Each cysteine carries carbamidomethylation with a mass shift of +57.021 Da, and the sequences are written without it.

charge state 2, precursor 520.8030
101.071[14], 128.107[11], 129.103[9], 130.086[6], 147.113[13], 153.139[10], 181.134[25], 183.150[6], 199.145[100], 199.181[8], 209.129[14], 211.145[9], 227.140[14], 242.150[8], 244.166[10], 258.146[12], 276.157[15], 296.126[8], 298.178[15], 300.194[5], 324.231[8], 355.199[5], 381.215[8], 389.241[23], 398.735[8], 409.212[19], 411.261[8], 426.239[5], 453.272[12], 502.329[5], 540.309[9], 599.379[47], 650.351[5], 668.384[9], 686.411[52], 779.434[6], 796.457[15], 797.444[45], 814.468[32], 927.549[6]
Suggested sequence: (ac)-ALQSPLLEK
Match confidence: 85%
Modified residues: acetylation on the N-terminus
Mass error: +0.1 ppm
Explained intensity: 80%
Cleavages seen: 8 of 8
Protein's organism: Fusobacterium nucleatum
Residues the ladder does not order: none
Interpreted peaks:
147.113: y1+
276.157: y2+
389.241: y3+
502.329: y4+
599.379: y5+
300.194: y5++
686.411: y6+
814.468: y7+
927.549: y8+
227.140: b2+
355.199: b3+
129.103: y1-H2O+
130.086: y1-NH3+
258.146: y2-H2O+
796.457: y7-H2O+
797.444: y7-NH3+
398.735: y7-H2O++
209.129: b2-H2O+
199.145: a2+
183.150: int. PL-CO
211.145: int. PL
242.150: int. LQ
298.178: int. SPL
324.231: int. PLL
411.261: int. SPLL
426.239: int. LQSP
453.272: int. PLLE
101.071: imm(Q)

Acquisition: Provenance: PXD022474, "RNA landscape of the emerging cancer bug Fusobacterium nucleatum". Taxonomy: Fusobacterium nucleatum subsp. nucleatum ATCC 23726. Recorded for this sample: strain: ATCC 23726. Protease for the digest: trypsin. The mass spectrometer used was Orbitrap Fusion, with HCD as the fragmentation method.